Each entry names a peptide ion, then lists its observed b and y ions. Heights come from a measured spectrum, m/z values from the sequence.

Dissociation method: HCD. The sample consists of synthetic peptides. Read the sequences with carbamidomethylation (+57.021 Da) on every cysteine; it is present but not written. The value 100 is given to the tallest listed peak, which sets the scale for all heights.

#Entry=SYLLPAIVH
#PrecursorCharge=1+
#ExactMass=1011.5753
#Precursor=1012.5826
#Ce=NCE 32
156.077 = 41 <y1>
251.103 = 46 <b2>
255.145 = 39 <y2>
364.187 = 87 <b3>
368.229 = 12 <y3>
439.266 = 5 <y4>
477.271 = 25 <b4>
536.319 = 100 <y5>
574.324 = 5 <b5>
645.361 = 22 <b6>
649.403 = 11 <y6>
758.445 = 10 <b7>
762.487 = 3 <y7>
857.513 = 5 <b8>

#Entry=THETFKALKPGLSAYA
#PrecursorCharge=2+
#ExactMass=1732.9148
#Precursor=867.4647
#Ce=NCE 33
239.114 = 100 <b2>
253.118 = 18 <y2>
368.156 = 54 <b3>
469.204 = 18 <b4>
616.273 = 11 <b5>
678.346 = 55 <y7>
748.411 = 8 <y14^2>
806.441 = 20 <y8>
815.405 = 18 <b7>
919.525 = 9 <y9>
928.489 = 25 <b8>
990.562 = 13 <y10>
1366.773 = 11 <y13>
1495.816 = 13 <y14>

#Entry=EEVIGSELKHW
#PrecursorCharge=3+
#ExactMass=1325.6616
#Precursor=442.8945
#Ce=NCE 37
205.097 = 22 <y1>
259.092 = 15 <b2>
292.171 = 5 <y4^2>
342.156 = 100 <y2>
356.692 = 2 <y5^2>
400.208 = 18 <y6^2>
428.719 = 41 <y7^2>
470.251 = 20 <y3>
485.261 = 12 <y8^2>
583.335 = 21 <y4>
712.378 = 15 <y5>
799.410 = 10 <y6>
856.431 = 52 <y7>
857.425 = 18 <b8>
969.515 = 5 <y8>

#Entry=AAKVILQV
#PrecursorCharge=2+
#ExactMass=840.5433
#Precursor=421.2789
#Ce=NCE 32
118.086 = 40 <y1>
143.081 = 10 <b2>
246.145 = 9 <y2>
271.176 = 14 <b3>
298.710 = 3 <b6^2>
359.229 = 2 <y3>
370.245 = 49 <b4>
483.329 = 100 <b5>
596.413 = 51 <b6>
699.476 = 3 <y6>
724.472 = 5 <b7>

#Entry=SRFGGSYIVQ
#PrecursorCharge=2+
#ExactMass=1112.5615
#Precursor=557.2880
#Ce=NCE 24
147.076 = 65 <y1>
246.145 = 47 <y2>
359.229 = 2 <y3>
378.177 = 6 <b7^2>
434.719 = 18 <b8^2>
484.253 = 9 <b9^2>
592.284 = 2 <b6>
755.347 = 31 <b7>
868.431 = 100 <b8>
967.500 = 92 <b9>

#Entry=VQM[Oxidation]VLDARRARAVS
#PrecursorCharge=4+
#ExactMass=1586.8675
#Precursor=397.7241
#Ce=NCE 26
106.050 = 4 <y1>
228.134 = 9 <b2>
296.182 = 86 <y8^3>
372.220 = 3 <y10^3>
375.170 = 3 <b3>
405.242 = 11 <y11^3>
443.770 = 14 <y8^2>
454.254 = 81 <y12^3>
461.926 = 2 <b12^3>
474.238 = 2 <b4>
496.940 = 100 <y13^3>
501.284 = 3 <y9^2>
557.826 = 3 <y10^2>
607.360 = 4 <y11^2>

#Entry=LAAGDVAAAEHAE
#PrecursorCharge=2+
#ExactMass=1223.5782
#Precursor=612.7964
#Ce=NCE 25
148.060 = 100 <y1>
185.128 = 65 <b2>
256.166 = 28 <b3>
356.156 = 14 <y3>
428.214 = 14 <b5>
520.736 = 34 <y11^2>
527.282 = 17 <b6>
539.270 = 53 <b12^2>
556.254 = 13 <y12^2>
598.320 = 28 <b7>
627.273 = 43 <y6>
698.310 = 87 <y7>
797.379 = 42 <y8>
912.406 = 22 <y9>
969.427 = 43 <y10>
1040.464 = 95 <y11>
1077.532 = 17 <b12>

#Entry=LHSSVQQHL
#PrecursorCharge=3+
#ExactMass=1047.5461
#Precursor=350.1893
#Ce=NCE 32
132.102 = 3 <y1>
199.113 = 4 <y3^2>
251.150 = 100 <b2>
269.161 = 56 <y2>
338.182 = 24 <b3>
397.219 = 6 <y3>
425.214 = 18 <b4>
524.283 = 3 <b5>
525.278 = 3 <y4>

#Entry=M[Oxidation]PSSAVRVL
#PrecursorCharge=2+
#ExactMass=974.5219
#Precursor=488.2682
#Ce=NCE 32
132.102 = 8 <y1>
231.170 = 3 <y2>
245.095 = 32 <b2>
332.127 = 4 <b3>
373.187 = 4 <b7^2>
387.271 = 28 <y3>
414.751 = 28 <y8^2>
422.721 = 4 <b8^2>
486.340 = 34 <y4>
557.377 = 39 <y5>
644.409 = 67 <y6>
731.441 = 100 <y7>
828.494 = 71 <y8>
844.435 = 1 <b8>

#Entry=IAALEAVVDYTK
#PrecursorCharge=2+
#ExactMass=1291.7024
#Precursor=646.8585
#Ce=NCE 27
147.113 = 4 <y1>
185.128 = 98 <b2>
248.160 = 7 <y2>
256.166 = 100 <b3>
369.250 = 13 <b4>
411.224 = 12 <y3>
462.737 = 1 <y8^2>
498.292 = 8 <b5>
519.279 = 5 <y9^2>
526.251 = 19 <y4>
554.798 = 2 <y10^2>
569.329 = 6 <b6>
625.319 = 27 <y5>
668.398 = 4 <b7>
724.388 = 25 <y6>
795.425 = 50 <y7>
924.467 = 62 <y8>
1037.551 = 26 <y9>
1108.589 = 43 <y10>
1179.626 = 16 <y11>

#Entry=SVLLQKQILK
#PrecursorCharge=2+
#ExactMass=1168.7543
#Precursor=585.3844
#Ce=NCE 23
147.113 = 62 <y1>
187.108 = 25 <b2>
260.197 = 25 <y2>
300.192 = 50 <b3>
435.792 = 25 <y7^2>
492.334 = 100 <y8^2>
501.340 = 25 <y4>
541.334 = 12 <b5>
757.493 = 50 <y6>
870.577 = 50 <y7>
910.572 = 12 <b8>
983.661 = 38 <y8>
1023.656 = 38 <b9>